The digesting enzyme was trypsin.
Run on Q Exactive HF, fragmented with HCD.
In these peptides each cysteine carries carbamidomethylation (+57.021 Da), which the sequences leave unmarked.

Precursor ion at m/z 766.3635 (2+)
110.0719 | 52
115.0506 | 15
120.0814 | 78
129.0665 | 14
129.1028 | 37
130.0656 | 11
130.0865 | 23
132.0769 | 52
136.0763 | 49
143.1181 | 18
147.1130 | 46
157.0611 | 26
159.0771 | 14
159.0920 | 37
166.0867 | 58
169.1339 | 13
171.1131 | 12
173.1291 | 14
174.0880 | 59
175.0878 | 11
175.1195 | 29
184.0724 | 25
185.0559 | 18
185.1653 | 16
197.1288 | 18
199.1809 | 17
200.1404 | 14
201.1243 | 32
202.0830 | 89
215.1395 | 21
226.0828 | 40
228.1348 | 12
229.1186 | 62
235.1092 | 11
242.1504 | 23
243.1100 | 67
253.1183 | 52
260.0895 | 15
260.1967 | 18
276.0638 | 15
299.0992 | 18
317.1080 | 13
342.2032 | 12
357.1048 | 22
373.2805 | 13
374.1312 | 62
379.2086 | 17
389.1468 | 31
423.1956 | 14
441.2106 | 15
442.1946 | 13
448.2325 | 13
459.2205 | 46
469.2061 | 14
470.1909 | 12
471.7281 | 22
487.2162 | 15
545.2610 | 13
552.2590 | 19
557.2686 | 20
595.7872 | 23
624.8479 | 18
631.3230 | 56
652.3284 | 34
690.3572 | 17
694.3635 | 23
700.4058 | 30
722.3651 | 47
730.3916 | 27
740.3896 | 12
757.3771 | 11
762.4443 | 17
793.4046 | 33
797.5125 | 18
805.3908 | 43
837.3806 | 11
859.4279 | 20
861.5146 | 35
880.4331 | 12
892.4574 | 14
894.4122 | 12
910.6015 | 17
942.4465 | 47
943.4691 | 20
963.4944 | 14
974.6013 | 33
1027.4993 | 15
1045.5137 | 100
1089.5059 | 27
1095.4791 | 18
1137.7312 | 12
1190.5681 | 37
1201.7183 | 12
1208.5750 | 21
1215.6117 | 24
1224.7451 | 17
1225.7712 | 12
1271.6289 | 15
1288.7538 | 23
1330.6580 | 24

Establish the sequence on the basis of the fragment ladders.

Precursor record: m/z 766.3635 | charge 2+ | neutral mass 1530.712 Da.

y ions, from the C-terminus, starting at water plus a proton (19.018):
y1 166.0867: +147.0689 = F
y2 253.1183: +87.0316 = S
y 631.3230: +378.2047 = an unread stretch
y 730.3916: +99.0686 = V
y 859.4279: +129.0363 = E
y 1045.5137: +186.0858 = W
y 1215.6117: +170.0980 = perhaps A + V, or G + L/I (order unknown)
y 1330.6580: +115.0463 = D
From the final y ion to the whole peptide (MH+): 201.06 = perhaps N + S (order unknown)

The b series is read from the N-terminus and starts from a proton (1.007):
b2 202.0830: +201.0757 = perhaps N + S (order unknown)
b3 317.1080: +115.0250 = D
b4 374.1312: +57.0232 = G
b5 487.2162: +113.0850 = L/I
b 1095.4791: +608.2629 = an unread stretch
b 1208.5750: +113.0959 = L/I
Last b -> MH+ - H2O (whole peptide): 305.13 = an unread stretch

b 1095.4791 plus y 631.3230 differs from the neutral mass plus two protons by 194.08 = perhaps G + H (order unknown)
b 1208.5750 plus y 253.1183 differs from the neutral mass plus two protons by 71.03 = A

Result: <gap 201.0757>DGLWEV<gap 194.08>LASF, incomplete where a mass is shown. L stands for leucine or isoleucine, which have the same mass.

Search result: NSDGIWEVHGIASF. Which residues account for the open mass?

- NS: calculated 201.075, observed 201.0757
- HG: calculated 194.080, observed 194.08
Peptide mass: 1530.710 Da (calculated).

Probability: 99%
Identified fragments: Imm-H = 110.0719, Imm-F = 120.0814, Imm-W = 159.0920, y1 = 166.0867, a2 = 174.0880, b2-H2O = 184.0724, b2-NH3 = 185.0559, b2 = 202.0830, y2-H2O = 235.1092, int. GIA = 242.1504, y2 = 253.1183, int. SDG = 260.0895, b3-H2O = 299.0992, b3 = 317.1080, b4-NH3 = 357.1048, b4 = 374.1312, int. HGIA = 379.2086, a5 = 459.2205, b5-H2O = 469.2061, b5-NH3 = 470.1909, b5 = 487.2162, int. WEVH = 552.2590, b11-H2O++ = 595.7872, y6 = 631.3230, y7 = 730.3916, y8 = 859.4279, y9-H2O = 1027.4993, y9 = 1045.5137, b10 = 1095.4791, b11-H2O = 1190.5681, b11 = 1208.5750, y11 = 1215.6117, y12 = 1330.6580